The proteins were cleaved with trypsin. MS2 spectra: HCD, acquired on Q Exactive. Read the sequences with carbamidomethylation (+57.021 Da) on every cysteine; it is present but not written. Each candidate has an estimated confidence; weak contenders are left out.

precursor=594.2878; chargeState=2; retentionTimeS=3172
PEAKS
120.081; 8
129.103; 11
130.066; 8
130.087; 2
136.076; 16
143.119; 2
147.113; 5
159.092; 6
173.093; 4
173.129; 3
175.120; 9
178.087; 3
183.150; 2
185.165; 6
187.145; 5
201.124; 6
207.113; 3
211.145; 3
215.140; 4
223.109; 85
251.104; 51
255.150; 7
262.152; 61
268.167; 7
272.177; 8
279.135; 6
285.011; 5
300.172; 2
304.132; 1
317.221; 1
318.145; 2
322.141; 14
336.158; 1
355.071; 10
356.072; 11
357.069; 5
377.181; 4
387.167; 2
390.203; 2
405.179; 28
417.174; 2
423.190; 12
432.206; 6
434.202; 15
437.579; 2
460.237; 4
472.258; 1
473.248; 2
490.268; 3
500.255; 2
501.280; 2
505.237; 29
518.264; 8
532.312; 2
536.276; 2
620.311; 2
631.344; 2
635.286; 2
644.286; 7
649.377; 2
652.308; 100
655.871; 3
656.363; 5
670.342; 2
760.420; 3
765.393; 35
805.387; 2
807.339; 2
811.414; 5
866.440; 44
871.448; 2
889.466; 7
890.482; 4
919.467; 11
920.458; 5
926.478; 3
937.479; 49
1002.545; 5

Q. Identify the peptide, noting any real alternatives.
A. SYATIFAGDSR, 0.99

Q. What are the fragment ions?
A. 175.12 y1 +R, 262.15 y2 +S, 377.18 y3 +D, 434.20 y4 +G, 505.24 y5 +A, 652.31 y6 +F, 765.39 y7 +I, 866.44 y8 +T, 937.48 y9 +A, 251.10 b2 +SY, 322.14 b3 +A, 423.19 b4 +T, 536.28 b5 +I, 417.17 y4-NH3, 635.29 y6-NH3, 318.15 y6-NH3++, 919.47 y9-H2O, 920.46 y9-NH3, 460.24 y9-H2O++, 304.13 b3-H2O, 405.18 b4-H2O, 518.26 b5-H2O, 223.11 a2, 173.09 int. AT, 187.15 int. TI-CO, 215.14 int. TI, 336.16 int. YAT, 120.08 Imm-F, 136.08 Imm-Y